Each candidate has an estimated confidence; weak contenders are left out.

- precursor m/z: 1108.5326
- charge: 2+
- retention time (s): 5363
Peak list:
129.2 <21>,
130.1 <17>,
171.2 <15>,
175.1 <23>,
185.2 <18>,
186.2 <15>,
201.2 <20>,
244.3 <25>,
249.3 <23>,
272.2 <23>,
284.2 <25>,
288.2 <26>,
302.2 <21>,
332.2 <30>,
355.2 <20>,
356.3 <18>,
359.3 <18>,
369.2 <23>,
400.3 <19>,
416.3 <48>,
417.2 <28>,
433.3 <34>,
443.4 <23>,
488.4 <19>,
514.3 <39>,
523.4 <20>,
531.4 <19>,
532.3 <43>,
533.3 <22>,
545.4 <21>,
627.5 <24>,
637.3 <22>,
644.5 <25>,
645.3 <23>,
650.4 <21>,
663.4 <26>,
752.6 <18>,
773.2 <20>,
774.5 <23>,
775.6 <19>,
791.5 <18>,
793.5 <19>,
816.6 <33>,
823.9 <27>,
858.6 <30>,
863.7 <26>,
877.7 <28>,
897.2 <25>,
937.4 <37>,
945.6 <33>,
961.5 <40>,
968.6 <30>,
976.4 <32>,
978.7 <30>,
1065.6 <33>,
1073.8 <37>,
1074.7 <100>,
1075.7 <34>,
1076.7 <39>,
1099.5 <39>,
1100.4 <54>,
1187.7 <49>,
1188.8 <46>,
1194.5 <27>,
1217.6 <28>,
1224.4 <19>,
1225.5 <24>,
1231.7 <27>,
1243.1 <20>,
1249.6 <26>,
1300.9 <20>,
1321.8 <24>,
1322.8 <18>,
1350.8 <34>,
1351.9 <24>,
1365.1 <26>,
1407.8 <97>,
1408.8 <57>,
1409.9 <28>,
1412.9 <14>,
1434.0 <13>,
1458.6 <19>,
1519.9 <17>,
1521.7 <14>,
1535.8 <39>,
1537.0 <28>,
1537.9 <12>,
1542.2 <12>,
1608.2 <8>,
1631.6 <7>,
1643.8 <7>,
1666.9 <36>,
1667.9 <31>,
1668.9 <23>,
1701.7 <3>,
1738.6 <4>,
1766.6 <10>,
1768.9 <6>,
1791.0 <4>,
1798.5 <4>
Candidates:
1) TFTTVMQGYIEEGDLDGALR (very high)
Modified residues: none; Molecular formula: C96H150N24O34S; Theoretical neutral mass: 2215.0467 Da; Share of listed intensity explained: 40%; Bond coverage: 15 of 19; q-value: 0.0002; Organism: Arabidopsis thaliana; Measured neutral mass: 2215.051 Da
Assignments: 175.1 y1 | 249.3 b2 | 288.2 y2 | 332.2 b3-H2O | 359.3 y3 | 416.3 y4 | 433.3 b4-H2O | 531.4 y5 | 532.3 b5-H2O | 627.5 y6-NH3 | 644.5 y6 | 663.4 b6-H2O | 791.5 b7-H2O | 816.6 y8 | 945.6 y9 | 1074.7 y10 | 1075.7 y10 isotope | 1099.5 precursor-H2O++ | 1187.7 y11 | 1188.8 y11 isotope | 1350.8 y12 | 1351.9 y12 isotope | 1407.8 y13 | 1408.8 y13 isotope | 1535.8 y14 | 1537.0 y14 isotope | 1666.9 y15 | 1667.9 y15 isotope

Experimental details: This sample is of Arabidopsis thaliana origin. The sample: material: seedlings; time: 10 days old. Proteolysis was carried out with trypsin. Acquired on Orbitrap Fusion. Fragment tolerance: 0.5 m/z.